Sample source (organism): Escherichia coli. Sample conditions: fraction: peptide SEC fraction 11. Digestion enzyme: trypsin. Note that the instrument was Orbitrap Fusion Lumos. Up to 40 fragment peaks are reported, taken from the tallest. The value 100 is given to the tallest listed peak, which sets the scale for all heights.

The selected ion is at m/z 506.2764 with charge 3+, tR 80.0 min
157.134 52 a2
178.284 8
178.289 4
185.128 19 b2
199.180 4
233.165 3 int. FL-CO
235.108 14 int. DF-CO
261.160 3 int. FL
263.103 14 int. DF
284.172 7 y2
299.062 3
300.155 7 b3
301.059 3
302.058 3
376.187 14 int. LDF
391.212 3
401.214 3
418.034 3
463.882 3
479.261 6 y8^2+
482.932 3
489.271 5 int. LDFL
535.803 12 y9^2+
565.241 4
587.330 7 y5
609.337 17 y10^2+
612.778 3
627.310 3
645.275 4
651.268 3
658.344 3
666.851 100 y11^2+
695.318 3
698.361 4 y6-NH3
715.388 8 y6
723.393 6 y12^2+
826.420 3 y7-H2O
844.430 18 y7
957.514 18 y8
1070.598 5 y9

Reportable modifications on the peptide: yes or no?
No reportable modification.

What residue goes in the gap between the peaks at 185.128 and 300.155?
It works out to 115.027, which fits aspartate (D) (residue mass 115.027).

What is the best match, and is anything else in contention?
1) ALDFLLEQGFVHK - 0.99

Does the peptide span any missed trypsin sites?
No, none.

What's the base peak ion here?
Identity of m/z 666.851: y11^2+ - the last 11 residues (DFLLEQGFVHK), charge 2+.

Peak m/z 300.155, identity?
The ion b3 gives the peak at m/z 300.155; it corresponds to the first 3 residues (ALD), charge 1+.

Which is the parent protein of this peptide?
Zinc uptake regulation protein (zur, P0AC51), residues 66 to 78.